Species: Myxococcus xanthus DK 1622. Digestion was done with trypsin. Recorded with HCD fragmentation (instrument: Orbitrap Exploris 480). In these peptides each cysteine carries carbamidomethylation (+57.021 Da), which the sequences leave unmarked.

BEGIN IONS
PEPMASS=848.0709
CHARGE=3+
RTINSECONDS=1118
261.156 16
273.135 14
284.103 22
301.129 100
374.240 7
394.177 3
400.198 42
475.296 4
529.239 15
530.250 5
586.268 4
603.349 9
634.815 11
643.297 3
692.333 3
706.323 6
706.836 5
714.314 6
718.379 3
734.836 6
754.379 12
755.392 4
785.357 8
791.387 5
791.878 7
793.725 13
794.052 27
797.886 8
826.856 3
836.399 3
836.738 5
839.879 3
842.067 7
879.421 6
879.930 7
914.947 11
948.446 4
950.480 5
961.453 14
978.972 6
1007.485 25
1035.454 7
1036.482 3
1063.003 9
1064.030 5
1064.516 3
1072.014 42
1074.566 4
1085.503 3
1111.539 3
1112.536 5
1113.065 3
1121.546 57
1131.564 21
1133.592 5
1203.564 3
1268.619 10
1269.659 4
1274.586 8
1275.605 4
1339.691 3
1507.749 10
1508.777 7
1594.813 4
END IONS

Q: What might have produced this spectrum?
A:
1. YHVEGGAAYSPAAHGLGGEDGATLGGK: very high, 99%

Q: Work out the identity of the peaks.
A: 261.156 is y(3) | 273.135 is a(2) | 301.129 is b(2) | 374.240 is y(4) | 400.198 is b(3) | 475.296 is y(5) | 529.239 is b(4) | 586.268 is b(5) | 603.349 is y(7) | 634.815 is y(14) 2+ | 706.323 is b(14) 2+ | 714.314 is b(7) | 718.379 is y(8) | 734.836 is b(15) 2+ | 754.379 is y(17) 2+ | 785.357 is b(8) | 791.387 is b(16) 2+ | 797.886 is y(18) 2+ | 842.067 is precursor-H2O 3+ | 879.421 is y(19) 2+ | 879.930 is y(19) 2+ isotope | 914.947 is y(20) 2+ | 950.480 is y(21) 2+ | 961.453 is y(11) | 978.972 is y(22) 2+ | 1007.485 is y(23) 2+ | 1035.454 is b(10) | 1063.003 is y(24)-H2O 2+ | 1072.014 is y(24) 2+ | 1112.536 is y(25)-H2O 2+ | 1121.546 is y(25) 2+ | 1131.564 is y(13) | 1203.564 is b(12) | 1268.619 is y(14) | 1274.586 is b(13) | 1507.749 is y(17) | 1594.813 is y(18)

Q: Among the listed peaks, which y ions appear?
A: y3, y4, y5, y7, y8, y11, y13, y14, y17, y18, y19, y20, y21, y22, y23, y24 and y25.

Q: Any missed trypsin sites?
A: Missed cleavages: none.

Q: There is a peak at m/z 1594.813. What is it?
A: The peak at m/z 1594.813 comes from y(18), that is, the last 18 residues (SPAAHGLGGEDGATLGGK), charge 1+.